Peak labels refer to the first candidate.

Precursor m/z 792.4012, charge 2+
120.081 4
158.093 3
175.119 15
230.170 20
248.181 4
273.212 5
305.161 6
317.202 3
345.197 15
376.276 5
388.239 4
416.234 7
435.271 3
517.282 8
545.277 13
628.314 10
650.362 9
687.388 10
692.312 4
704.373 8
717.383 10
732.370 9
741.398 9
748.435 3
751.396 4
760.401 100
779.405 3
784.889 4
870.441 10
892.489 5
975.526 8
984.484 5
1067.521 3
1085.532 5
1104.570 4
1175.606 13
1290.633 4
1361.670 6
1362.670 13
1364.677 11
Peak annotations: 120.081 [immonium F]; 158.093 [y(1)-NH3]; 175.119 [y(1)]; 230.170 [intact tag]; 305.161 [y(2)-NH3]; 317.202 [a(1)]; 345.197 [b(1)]; 388.239 [a(2)]; 416.234 [b(2)]; 435.271 [y(3)]; 517.282 [a(3)]; 545.277 [b(3)]; 628.314 [b(4)-CH4SO]; 650.362 [y(5)]; 692.312 [b(4)]; 741.398 [b(5)-CH4SO]; 760.401 [p-CH4SO^2]; 779.405 [y(6)]; 870.441 [b(6)-CH4SO]; 892.489 [y(7)]; 975.526 [y(8)-CH4SO]; 984.484 [b(7)-CH4SO]; 1085.532 [b(8)-CH4SO]; 1104.570 [y(9)-CH4SO]; 1175.606 [y(10)-CH4SO]
Sequences that fit:
- [+229.1629]-DAEM[+15.9949]IENTLFR, probability 99%
Formula: C65[13C]4H111N16[15N]O23S; Calculated monoisotopic mass: 1582.7864 Da; Intensity explained: 74%; Bonds covered: 8 of 10; Source protein: Protein Obscurin (Obsc, A8DYP0); Residues: 1131-1141; Species: Drosophila melanogaster; Residues the ladder does not order: N7-T8, L9-F10

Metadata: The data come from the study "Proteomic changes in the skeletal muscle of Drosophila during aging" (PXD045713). The sample under study is from Drosophila melanogaster. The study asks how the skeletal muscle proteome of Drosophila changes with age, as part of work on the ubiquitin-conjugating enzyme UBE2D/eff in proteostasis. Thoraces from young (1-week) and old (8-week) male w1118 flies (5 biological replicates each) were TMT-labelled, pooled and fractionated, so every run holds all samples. Recorded for this sample: run type: fraction series; strain: w1118; material: thorax (skeletal muscle), male; mixed conditions: age 1 week and 8 weeks; fraction: 14. Enzyme: trypsin. Data were collected with HCD fragmentation on Orbitrap Fusion.